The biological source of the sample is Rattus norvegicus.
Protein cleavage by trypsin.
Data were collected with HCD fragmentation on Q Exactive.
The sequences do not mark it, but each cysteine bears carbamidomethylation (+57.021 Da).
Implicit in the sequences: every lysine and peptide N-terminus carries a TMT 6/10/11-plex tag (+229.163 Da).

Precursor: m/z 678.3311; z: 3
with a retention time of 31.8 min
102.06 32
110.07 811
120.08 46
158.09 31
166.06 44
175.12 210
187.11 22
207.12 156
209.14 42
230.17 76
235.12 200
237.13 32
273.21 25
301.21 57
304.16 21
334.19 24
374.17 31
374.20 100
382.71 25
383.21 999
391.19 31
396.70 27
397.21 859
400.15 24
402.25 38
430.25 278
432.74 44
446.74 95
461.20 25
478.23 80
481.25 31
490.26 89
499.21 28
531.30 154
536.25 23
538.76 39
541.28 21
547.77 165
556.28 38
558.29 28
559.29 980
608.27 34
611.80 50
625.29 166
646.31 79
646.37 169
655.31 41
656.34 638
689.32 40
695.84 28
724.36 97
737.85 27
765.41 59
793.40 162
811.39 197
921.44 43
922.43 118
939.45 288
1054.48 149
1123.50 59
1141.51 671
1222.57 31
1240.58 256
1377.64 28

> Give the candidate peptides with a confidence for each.
AEEPHVSDQSVFSSER
Conf.: 0.99

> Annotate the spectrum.
102.06 = E immonium, 110.07 = H immonium, 120.08 = F immonium, 158.09 = y1-NH3, 175.12 = y1, 187.11 = VS internal, 207.12 = PH-CO internal, 209.14 = HV-CO internal, 230.17 = cleaved tag, 235.12 = PH internal, 237.13 = HV internal, 273.21 = a1, 301.21 = b1, 304.16 = y2, 334.19 = PHV internal, 374.17 = y3-NH3, 391.19 = y3, 397.21 = b5++, 402.25 = a2, 430.25 = b2, 446.74 = b6++, 461.20 = y4-NH3, 478.23 = y4, 481.25 = b7-H2O++, 490.26 = b7++, 531.30 = a3, 536.25 = PHVSD internal, 538.76 = b8-H2O++, 541.28 = b3-H2O, 547.77 = b8++, 559.29 = b3, 608.27 = y5-NH3, 611.80 = b9++, 625.29 = y5, 646.31 = b10-H2O++, 655.31 = b10++, 656.34 = b4, 689.32 = y12++, 695.84 = b11-H2O++, 724.36 = y6, 737.85 = y13++, 765.41 = a5, 793.40 = b5, 811.39 = y7, 921.44 = y8-H2O, 922.43 = y8-NH3, 939.45 = y8, 1054.48 = y9, 1123.50 = y10-H2O, 1141.51 = y10, 1240.58 = y11, 1377.64 = y12